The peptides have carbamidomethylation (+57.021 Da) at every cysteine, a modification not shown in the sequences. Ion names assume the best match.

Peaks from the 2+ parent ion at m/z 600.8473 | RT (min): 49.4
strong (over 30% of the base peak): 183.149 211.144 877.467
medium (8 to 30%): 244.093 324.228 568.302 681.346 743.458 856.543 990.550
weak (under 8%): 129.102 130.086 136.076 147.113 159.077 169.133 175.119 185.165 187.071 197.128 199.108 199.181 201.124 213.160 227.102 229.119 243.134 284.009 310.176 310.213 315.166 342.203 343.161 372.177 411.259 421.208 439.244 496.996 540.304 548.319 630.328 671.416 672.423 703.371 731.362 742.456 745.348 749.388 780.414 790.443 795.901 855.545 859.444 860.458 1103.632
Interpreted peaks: 129.102 is y1-18; 130.086 is y1-17; 136.076 is Imm-Y; 147.113 is y1; 169.133 is internal-PV-28; 183.149 is a2; 185.165 is internal-VL-28; 197.128 is internal-PV; 211.144 is b2; 213.160 is internal-VL; 243.134 is internal-LE; 310.176 is y2; 310.213 is internal-IPV; 324.228 is b3; 342.203 is internal-VLE; 372.177 is internal-LEE; 421.208 is y3-18; 681.346 is y5; 731.362 is internal-PVLEEY; 780.414 is y6; 877.467 is y7; 990.550 is y8; 1103.632 is y9
Candidate peptides:
- PLIPVLEEYK 99%
Modifications: none
Chemical formula: C58H93N11O16
Monoisotopic mass: 1199.6802 Da
Intensity explained: 73%
Protein's organism: Homo sapiens
Measured neutral mass: 1199.680 Da
Residues the ladder does not order: L6-E8

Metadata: The sample under study is from Homo sapiens. enzyme=trypsin. Fragment ions were generated by HCD.